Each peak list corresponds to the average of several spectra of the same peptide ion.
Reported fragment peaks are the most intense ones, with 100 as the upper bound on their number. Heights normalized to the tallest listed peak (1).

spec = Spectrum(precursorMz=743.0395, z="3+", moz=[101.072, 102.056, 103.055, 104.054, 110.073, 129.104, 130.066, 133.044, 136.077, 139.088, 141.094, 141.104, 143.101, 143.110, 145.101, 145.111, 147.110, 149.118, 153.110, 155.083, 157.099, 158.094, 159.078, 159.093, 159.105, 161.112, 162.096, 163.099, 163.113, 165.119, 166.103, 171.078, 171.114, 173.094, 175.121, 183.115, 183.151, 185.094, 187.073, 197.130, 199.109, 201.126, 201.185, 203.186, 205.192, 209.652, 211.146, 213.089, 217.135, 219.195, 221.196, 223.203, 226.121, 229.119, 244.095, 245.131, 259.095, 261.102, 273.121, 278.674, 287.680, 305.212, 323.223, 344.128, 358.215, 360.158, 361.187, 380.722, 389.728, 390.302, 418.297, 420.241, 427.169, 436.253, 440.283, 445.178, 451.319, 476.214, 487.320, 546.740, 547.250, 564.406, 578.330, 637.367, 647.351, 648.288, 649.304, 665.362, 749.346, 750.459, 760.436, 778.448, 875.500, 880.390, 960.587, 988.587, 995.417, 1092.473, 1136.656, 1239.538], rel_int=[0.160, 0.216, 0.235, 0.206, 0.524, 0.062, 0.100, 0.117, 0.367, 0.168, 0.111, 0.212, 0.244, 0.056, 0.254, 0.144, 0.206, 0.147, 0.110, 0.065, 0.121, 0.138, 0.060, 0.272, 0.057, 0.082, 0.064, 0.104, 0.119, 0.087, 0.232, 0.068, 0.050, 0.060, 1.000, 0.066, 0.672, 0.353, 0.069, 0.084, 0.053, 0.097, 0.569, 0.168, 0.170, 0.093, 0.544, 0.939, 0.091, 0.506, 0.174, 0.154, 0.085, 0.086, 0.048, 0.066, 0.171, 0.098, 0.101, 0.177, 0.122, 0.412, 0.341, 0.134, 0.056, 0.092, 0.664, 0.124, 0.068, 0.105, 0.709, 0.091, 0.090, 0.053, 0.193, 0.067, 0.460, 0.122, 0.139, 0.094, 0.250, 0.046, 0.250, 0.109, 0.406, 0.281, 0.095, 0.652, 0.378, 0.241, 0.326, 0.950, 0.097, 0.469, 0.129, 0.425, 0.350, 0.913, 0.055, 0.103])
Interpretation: [+304.2054]-IC[+57.0215]SLPLFPDMTTADADR 0.99
Modified residues: an iTRAQ 8-plex tag on the N-terminus and carbamidomethylation on C2; Bond coverage: 14 of 16; Order not shown by the fragments: A15-D16
Identified fragments: 175.12 is y1; 778.45 is b4; 213.09 is int PD; 1092.47 is y10; 418.30 is b1; 183.15 is int LP-CO; 361.19 is y3; 665.36 is b3; 211.15 is int LP; 880.39 is y8; 988.59 is b6; 305.21 is intact tag; 647.35 is b3-H2O; 749.35 is y7; 185.09 is int PD-CO; 995.42 is y9; 760.44 is b4-H2O; 145.10 is int TA-CO; 547.25 is y5; 578.33 is b2; 750.46 is a4; 104.05 is imm. M; 158.09 is y1-NH3; 344.13 is int PDM; 960.59 is a6; 476.21 is y4; 133.04 is imm. C(cam); 637.37 is a3; 390.30 is a1; 1239.54 is y11; 273.12 is y2-NH3; 201.13 is int SL; 875.50 is b5; 546.74 is y10^2; 360.16 is int FPD; 217.14 is int FP-CO; 187.07 is int AD; 445.18 is int PDMT; 245.13 is int FP; 183.12 is int SL-H2O; 155.08 is int TA-H2O; 173.09 is int TA; 159.08 is int AD-CO; 358.22 is int PLF

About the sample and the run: The sample material stems from Escherichia coli. Fragmentation = HCD.